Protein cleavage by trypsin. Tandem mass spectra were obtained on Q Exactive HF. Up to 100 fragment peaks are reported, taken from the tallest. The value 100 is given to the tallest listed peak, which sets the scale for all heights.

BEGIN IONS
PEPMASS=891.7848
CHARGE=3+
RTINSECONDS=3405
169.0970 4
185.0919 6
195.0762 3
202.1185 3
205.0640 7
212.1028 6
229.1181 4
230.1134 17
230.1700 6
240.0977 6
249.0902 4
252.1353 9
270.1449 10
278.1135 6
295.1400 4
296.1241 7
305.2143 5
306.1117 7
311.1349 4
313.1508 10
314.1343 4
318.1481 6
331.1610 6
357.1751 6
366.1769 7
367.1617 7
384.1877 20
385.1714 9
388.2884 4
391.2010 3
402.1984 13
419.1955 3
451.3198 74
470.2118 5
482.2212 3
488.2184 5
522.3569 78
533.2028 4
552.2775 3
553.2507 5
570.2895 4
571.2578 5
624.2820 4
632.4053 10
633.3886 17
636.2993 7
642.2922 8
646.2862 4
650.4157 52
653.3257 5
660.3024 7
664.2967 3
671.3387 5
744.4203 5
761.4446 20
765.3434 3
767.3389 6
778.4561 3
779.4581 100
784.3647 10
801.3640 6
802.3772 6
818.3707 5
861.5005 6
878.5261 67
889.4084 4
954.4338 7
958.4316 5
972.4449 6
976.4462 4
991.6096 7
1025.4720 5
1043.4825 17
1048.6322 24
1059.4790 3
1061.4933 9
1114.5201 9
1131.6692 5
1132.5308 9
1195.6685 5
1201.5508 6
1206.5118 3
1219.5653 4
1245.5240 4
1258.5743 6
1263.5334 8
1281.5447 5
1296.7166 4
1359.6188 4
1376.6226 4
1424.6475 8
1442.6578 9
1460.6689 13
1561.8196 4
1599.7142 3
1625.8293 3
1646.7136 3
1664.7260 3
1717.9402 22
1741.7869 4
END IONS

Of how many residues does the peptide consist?
It contains 24 residues.

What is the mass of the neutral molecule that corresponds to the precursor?
That works out to 2672.333 Da: (m/z − 1.00728) × 3.

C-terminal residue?
It is lysine (K).

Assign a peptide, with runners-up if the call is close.
QTTAPATMSTAASGTTM[Oxidation]GLVEQAK[TMTpro]
P(correct): 0.99
Other contenders: none close

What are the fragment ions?
169.0970 → int(AP)
202.1185 → a2
205.0640 → int(M[Oxidation]G)
212.1028 → b2-H2O
229.1181 → int(VE)
230.1134 → b2
249.0902 → int(TM[Oxidation])
252.1353 → int(TAP-H2O)
270.1449 → int(TAP)
305.2143 → tag ion
306.1117 → int(TM[Oxidation]G)
313.1508 → b3-H2O
314.1343 → b3-NH3
318.1481 → int(M[Oxidation]GL)
331.1610 → b3
357.1751 → int(VEQ)
384.1877 → b4-H2O
385.1714 → b4-NH3
402.1984 → b4
419.1955 → int(TM[Oxidation]GL)
451.3198 → y1
482.2212 → b5-NH3
488.2184 → int(PATMS)
522.3569 → y2
552.2775 → b6-H2O
570.2895 → b6
632.4053 → y3-H2O
633.3886 → y3-NH3
650.4157 → y3
653.3257 → b7-H2O
671.3387 → b7
761.4446 → y4-H2O
779.4581 → y4
784.3647 → b8-H2O
802.3772 → b8
861.5005 → y5-NH3
878.5261 → y5
889.4084 → b9
972.4449 → b10-H2O
991.6096 → y6
1043.4825 → b11-H2O
1048.6322 → y7
1061.4933 → b11
1114.5201 → b12-H2O
1131.6692 → y8-CH4SO
1132.5308 → b12
1195.6685 → y8
1201.5508 → b13-H2O
1219.5653 → b13
1258.5743 → b14-H2O
1296.7166 → y9
1359.6188 → b15-H2O
1460.6689 → b16-H2O
1664.7260 → b18-H2O

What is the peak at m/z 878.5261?
That peak, m/z 878.5261, is y5: the last 5 residues (VEQAK), charge 1+.

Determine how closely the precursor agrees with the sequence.
Calc. m/z 891.7847, error +0.1 ppm.

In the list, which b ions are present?
b2, b3, b4, b6, b7, b8, b9, b11, b12 and b13.